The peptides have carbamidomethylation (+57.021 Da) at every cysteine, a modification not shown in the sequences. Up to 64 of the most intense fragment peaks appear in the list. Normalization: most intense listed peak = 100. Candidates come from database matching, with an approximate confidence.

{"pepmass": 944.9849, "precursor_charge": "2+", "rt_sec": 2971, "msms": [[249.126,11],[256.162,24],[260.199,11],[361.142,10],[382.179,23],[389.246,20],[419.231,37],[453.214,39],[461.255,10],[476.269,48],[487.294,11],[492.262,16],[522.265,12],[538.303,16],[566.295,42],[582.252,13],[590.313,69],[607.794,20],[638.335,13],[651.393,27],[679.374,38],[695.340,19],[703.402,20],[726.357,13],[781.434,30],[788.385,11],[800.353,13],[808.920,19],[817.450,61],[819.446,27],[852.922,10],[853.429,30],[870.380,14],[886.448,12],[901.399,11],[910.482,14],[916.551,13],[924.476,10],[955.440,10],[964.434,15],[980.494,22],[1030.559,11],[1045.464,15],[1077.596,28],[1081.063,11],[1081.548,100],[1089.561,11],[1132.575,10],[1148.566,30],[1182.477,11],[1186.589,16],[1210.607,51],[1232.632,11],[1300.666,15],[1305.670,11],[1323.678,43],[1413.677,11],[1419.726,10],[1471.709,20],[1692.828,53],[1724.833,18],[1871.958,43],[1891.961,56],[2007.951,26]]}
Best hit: ALAYFLETYNINSEIK
Reliability: confident, 99%
Next best: none close
Formula: C88H133N19O27 | Monoisotopic mass: 1887.9618 Da | Error: -3.5 ppm | Intensity explained: 45% | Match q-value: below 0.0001 | Organism: Flavobacterium johnsoniae | Order taken from the database: A1-L2, I15-K16
Marked peaks: 260.199: y2; 389.246: y3; 476.269: y4; 590.313: y5; 703.402: y6; 817.450: y7; 980.494: y8; 1081.548: y9; 1210.607: y10; 1323.678: y11; 852.922: y14^2; 256.162: b3; 419.231: b4; 566.295: b5; 679.374: b6; 1186.589: b10; 1413.677: b12; 1305.670: y11-18; 1724.833: b15-18; 538.303: a5

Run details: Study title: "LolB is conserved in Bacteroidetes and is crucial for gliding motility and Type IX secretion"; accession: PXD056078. Species: Flavobacterium johnsoniae. Membranes pelleted by ultracentrifugation, inner membrane solubilized with N-lauroylsarcosine; FASP trypsin digestion; nanoElute2 60 min gradient, C18 25 cm column; timsTOF Pro PASEF; PEAKS label-free quantification. Digestion was done with trypsin. What were the spectra measured on? timsTOF Pro.